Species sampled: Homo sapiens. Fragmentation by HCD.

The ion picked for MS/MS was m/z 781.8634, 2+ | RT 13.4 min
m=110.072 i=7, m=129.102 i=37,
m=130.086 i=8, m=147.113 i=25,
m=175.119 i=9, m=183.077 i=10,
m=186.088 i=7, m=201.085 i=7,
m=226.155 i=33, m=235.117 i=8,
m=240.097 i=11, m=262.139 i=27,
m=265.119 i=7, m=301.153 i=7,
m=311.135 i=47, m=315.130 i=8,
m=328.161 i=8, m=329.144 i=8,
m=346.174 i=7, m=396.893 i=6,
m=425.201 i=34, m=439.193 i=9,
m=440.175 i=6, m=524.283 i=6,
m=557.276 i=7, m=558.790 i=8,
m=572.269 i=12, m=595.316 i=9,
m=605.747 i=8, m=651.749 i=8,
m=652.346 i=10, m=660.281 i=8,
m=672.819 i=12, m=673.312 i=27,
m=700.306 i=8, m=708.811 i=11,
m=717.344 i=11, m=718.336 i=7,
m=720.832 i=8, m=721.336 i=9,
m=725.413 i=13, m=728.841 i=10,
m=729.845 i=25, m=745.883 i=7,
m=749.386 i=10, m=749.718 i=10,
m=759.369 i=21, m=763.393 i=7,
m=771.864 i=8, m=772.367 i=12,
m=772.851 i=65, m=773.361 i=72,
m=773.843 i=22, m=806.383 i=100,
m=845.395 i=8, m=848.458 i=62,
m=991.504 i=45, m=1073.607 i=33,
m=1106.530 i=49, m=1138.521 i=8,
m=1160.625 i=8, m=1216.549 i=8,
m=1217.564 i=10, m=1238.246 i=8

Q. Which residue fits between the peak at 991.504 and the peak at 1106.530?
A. The gap is 115.026, which matches asparagine (N) with deamidation, residue mass 115.027.

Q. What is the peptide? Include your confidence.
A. EAQQN(deam)GKPHFYDK
Match confidence: 0.99

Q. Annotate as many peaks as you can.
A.
m/z 110.07: imm(H)
m/z 129.10: y1-H2O
m/z 130.09: y1-NH3
m/z 147.11: y1
m/z 183.08: b2-H2O
m/z 201.09: b2
m/z 226.16: int(KP)
m/z 235.12: int(PH)
m/z 262.14: y2
m/z 301.15: a3
m/z 311.14: b3-H2O
m/z 328.16: int(AQQ)
m/z 329.14: b3
m/z 425.20: y3
m/z 439.19: b4-H2O
m/z 440.18: b4-NH3
m/z 572.27: y4
m/z 672.82: y11-H2O²⁺
m/z 673.31: y11-NH3²⁺
m/z 700.31: b12-NH3²⁺
m/z 708.81: b12²⁺
m/z 717.34: y12²⁺
m/z 772.85: p-H2O²⁺
m/z 773.36: p-NH3²⁺
m/z 806.38: y6
m/z 991.50: y8
m/z 1106.53: y9
m/z 1138.52: b10
m/z 1217.56: y10-NH3
Probably co-isolated: ANESSPKPVGPPPER (2+, m/z 781.40): y1 175.12, b2 186.09, b3 315.13, y5 595.32, y8 848.46, y10 1073.61